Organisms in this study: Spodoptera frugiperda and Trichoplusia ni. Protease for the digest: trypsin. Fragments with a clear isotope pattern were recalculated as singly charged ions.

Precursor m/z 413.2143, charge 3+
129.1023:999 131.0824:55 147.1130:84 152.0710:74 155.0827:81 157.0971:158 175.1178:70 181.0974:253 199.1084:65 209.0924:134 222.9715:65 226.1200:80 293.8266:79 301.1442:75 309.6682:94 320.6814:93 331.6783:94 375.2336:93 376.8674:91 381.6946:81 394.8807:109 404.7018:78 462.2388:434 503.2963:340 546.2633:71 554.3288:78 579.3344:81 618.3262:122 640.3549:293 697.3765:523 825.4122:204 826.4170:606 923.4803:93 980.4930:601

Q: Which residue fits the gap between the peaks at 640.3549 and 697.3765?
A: That is a gap of 57.0216, so it matches glycine (G) (residue mass 57.0215).

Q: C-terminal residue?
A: That is arginine (R).

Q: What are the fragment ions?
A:
175.1178,y1
375.2336,y3
503.2963,y4
640.3549,y5
320.6814,y5²⁺
697.3765,y6
826.4170,y7
923.4803,y8
462.2388,y8²⁺
980.4930,y9
157.0971,b2
404.7018,y7-H2O²⁺
129.1023,a2
155.0827,int. GP

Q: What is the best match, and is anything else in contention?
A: GVTGPEGHQLSR
Probability correct: 99%

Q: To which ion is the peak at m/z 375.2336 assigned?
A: The peak at m/z 375.2336 comes from y3, that is, the last 3 residues (LSR), charge 1+.

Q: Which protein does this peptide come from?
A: dihydropyrimidinase (SFRICE_006993, A0A2H1W4V5, Spodoptera frugiperda), residues 234 to 245 (other genes whose proteins hold it: 2).